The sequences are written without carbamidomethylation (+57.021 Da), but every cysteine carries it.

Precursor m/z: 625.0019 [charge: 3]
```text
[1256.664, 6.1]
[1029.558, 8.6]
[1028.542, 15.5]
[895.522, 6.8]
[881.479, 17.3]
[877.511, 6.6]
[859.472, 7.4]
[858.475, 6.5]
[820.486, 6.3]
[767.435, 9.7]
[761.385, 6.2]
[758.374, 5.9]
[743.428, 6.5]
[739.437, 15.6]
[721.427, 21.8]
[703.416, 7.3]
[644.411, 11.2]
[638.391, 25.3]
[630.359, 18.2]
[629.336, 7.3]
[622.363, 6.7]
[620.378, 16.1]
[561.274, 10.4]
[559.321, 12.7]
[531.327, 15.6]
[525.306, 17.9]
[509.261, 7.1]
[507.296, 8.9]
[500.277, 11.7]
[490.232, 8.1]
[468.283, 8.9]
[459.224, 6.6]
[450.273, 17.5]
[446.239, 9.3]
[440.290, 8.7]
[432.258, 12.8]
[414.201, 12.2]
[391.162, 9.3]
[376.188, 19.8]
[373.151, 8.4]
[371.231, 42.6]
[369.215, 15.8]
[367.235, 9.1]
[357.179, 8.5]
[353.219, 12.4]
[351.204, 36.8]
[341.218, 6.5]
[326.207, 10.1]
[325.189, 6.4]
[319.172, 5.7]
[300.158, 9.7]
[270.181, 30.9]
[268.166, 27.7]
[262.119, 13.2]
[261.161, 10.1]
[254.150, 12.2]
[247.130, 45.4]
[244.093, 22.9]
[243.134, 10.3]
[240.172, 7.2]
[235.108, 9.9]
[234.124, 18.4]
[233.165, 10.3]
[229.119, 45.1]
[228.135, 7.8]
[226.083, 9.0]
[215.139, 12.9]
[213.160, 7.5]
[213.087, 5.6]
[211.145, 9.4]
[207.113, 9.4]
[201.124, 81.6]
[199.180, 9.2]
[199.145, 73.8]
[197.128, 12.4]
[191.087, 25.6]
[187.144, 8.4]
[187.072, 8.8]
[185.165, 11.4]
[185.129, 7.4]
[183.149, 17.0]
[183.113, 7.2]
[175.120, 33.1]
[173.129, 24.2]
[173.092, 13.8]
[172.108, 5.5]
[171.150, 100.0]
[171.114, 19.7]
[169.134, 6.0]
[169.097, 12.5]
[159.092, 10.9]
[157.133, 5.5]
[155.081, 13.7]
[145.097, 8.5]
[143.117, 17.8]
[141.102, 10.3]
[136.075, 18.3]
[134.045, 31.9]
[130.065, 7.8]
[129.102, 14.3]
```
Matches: {"VVATPGLTVGLENFLDLD": "99%"}
Precursor error: -2.2 ppm
Matched intensity: 42%
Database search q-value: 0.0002
Protein match: 4-hydroxy-tetrahydrodipicolinate reductase (dapB, A0ABY3YY15)
Location: 233-250
Precursor neutral mass: 1871.984 Da
Order not shown by the fragments: V9-G10, L11-D16
Assignments: {"171.15": "a2", "199.15": "b2", "247.13": "y2", "229.12": "y2-H2O", "371.23": "b4", "134.05": "y1", "270.18": "b3", "268.17": "internal-PGL", "638.39": "b7", "721.43": "b8-H2O", "376.19": "internal-FLD", "525.31": "b6", "450.27": "b5-H2O", "620.38": "b7-H2O", "369.22": "internal-VATP", "739.44": "b8", "353.22": "b4-H2O", "414.20": "internal-GLEN", "300.16": "internal-GLE", "391.16": "internal-ENF", "468.28": "b5", "507.30": "b6-H2O", "440.29": "a5", "357.18": "internal-LEN", "373.15": "internal-ENF-H2O", "490.23": "internal-NFLD", "895.52": "b10", "877.51": "b10-H2O"}

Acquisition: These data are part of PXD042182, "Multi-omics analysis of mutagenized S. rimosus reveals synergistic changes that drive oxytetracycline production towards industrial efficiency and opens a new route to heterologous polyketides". Sample organism: Streptomyces rimosus subsp. rimosus. Sample details: material: cells. Protein cleavage by trypsin. Spectra were acquired on Q Exactive HF. Where isotope peaks gave a fragment's charge, it was converted to its singly charged m/z.